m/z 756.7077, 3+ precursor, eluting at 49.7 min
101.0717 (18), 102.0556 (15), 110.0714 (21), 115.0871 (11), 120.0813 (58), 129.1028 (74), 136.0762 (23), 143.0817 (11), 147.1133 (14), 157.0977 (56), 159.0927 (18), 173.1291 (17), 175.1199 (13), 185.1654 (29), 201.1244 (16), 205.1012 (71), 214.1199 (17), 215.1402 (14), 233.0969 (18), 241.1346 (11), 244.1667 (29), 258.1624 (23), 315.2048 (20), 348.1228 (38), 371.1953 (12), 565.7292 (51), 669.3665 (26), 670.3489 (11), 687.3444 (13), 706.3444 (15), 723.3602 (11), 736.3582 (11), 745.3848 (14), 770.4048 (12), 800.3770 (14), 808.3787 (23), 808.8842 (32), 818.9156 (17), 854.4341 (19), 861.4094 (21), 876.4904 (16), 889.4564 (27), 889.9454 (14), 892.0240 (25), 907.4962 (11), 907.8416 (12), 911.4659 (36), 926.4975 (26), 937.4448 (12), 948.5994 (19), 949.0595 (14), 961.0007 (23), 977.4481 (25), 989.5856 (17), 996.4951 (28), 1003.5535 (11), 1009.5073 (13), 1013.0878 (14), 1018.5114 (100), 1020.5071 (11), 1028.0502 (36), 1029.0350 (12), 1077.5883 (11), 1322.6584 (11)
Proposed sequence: TMDVNAFVVDVLGVTPAADAPK plus a calcium ion in place of two protons (+37.947 Da), site not determined
Est. probability: 90%
Other possibilities: n/a
Organism: Nitratidesulfovibrio vulgaris
Ions assigned: 120.0813 imm F, 129.1028 y1-H2O, 147.1133 y1, 205.1012 a2, 233.0969 b2, 244.1667 y2, 315.2048 y3, 348.1228 b3, 669.3665 y7, 687.3444 y14-NH3(2+), 745.3848 y15(2+), 770.4048 y8, 818.9156 y16(2+), 854.4341 y17(2+), 911.4659 y18(2+), 926.4975 y10, 961.0007 y19(2+), 1009.5073 y20-H2O(2+), 1018.5114 y20(2+)

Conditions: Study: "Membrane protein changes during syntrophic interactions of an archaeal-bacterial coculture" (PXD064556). Species listed for the study: Nitratidesulfovibrio vulgaris str. Hildenborough and Methanococcus maripaludis S2. Recorded for this sample: material: whole cells; medium: CCMA medium, anaerobic, 37 °C; time: stationary phase. Proteins were cut into peptides with trypsin. Spectra were recorded on Orbitrap Exploris 480 using HCD fragmentation.